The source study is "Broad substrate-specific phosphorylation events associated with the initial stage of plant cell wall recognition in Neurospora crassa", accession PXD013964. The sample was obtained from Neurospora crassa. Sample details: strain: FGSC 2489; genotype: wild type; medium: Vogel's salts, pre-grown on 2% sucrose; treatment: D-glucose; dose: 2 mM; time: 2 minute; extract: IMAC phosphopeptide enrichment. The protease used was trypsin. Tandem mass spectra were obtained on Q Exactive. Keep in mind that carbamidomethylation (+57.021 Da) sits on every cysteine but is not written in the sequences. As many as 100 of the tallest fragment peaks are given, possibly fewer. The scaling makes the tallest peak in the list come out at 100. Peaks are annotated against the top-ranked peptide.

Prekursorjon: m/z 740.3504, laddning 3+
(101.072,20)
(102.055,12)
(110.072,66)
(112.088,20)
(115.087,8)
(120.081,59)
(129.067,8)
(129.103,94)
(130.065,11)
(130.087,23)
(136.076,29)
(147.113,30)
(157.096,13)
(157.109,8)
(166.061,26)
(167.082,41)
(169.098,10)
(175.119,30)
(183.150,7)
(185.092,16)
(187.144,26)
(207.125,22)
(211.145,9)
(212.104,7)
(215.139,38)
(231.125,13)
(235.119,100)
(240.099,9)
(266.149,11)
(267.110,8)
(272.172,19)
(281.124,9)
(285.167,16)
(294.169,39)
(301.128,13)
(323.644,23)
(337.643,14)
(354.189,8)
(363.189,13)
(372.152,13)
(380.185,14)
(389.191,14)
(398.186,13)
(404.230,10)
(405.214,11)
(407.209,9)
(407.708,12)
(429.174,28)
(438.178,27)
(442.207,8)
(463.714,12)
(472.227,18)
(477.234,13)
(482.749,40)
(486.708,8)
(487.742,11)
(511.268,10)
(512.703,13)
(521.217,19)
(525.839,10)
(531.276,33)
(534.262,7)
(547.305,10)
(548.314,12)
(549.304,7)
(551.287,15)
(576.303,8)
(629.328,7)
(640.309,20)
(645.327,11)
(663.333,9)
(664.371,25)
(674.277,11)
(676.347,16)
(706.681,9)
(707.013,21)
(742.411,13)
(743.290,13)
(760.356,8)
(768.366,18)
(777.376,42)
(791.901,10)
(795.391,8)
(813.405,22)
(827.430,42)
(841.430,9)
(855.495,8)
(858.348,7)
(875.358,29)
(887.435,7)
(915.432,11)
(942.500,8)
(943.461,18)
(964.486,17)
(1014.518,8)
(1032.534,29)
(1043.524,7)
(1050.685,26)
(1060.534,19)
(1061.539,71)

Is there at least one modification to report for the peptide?
Yes, the peptide carries phosphorylation on S3.

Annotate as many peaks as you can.
y1: 147.113
y4: 551.287
y5: 664.371
y6: 827.430
y7: 964.486
y7²⁺: 482.749
y8: 1061.539
y8²⁺: 531.276
b2: 294.169
b5: 674.277
b5²⁺: 337.643
b7: 875.358
b7²⁺: 438.178
b8²⁺: 486.708
y1-H2O: 129.103
y1-NH3: 130.087
y3-H2O: 404.230
y3-NH3: 405.214
y4-NH3: 534.262
y8-H2O: 1043.524
b3-H3PO4: 363.189
b4-H3PO4: 477.234
b5-H3PO4: 576.303
b6-H3PO4: 663.333
b6-H2O: 743.290
b6-H2O²⁺: 372.152
b7-H3PO4: 777.376
b7-H3PO4²⁺: 389.191
b7-H2O²⁺: 429.174
b9-H2O²⁺: 521.217
b10-H3PO4: 1060.534
internal-PS-CO: 157.096
internal-PS-H2O: 167.082
internal-PS: 185.092
internal-PH-CO: 207.125
internal-NP: 212.104
internal-PH: 235.119
internal-HY: 301.128
internal-PHY: 398.186
internal-PHYL: 511.268
internal-PHYLE: 640.309
internal-PHYLEQ: 768.366
Imm-Q: 101.072
Imm-E: 102.055
Imm-H: 110.072
Imm-R-NH3: 112.088
Imm-F: 120.081
Imm-Y: 136.076

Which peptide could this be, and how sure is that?
RHS(ph)NVSNPSVPHYLEQFK (confidence 0.99)